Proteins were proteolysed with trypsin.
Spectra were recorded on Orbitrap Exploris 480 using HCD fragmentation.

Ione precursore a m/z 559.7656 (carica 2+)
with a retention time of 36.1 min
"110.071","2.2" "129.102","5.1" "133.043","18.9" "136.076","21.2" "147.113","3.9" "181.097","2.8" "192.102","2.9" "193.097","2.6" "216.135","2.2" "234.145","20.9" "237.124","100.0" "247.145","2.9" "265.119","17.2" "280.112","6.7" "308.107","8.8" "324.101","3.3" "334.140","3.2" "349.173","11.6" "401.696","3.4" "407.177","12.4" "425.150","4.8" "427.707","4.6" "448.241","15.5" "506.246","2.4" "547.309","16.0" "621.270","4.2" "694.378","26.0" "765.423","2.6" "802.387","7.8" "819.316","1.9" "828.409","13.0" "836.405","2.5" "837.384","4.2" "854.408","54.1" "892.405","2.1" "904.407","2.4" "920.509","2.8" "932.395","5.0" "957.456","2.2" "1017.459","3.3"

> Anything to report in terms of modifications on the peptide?
Yes. Modification(s): carbamidomethylation on C3.

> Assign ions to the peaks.
147.113  y1
234.145  y2
349.173  y3
448.241  y4
547.309  y5
694.378  y6
854.408  y7
427.707  y7++
265.119  b2
425.150  b3
129.102  y1-H2O
216.135  y2-H2O
836.405  y7-H2O
837.384  y7-NH3
237.124  a2
247.145  internal-FV
280.112  internal-C(cam)F-CO
308.107  internal-C(cam)F
324.101  internal-YC(cam)
407.177  internal-C(cam)FV
506.246  internal-C(cam)FVV
133.043  immonium C(cam)
136.076  immonium Y

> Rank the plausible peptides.
TYC(cam)FVVDSK (confidence 99%)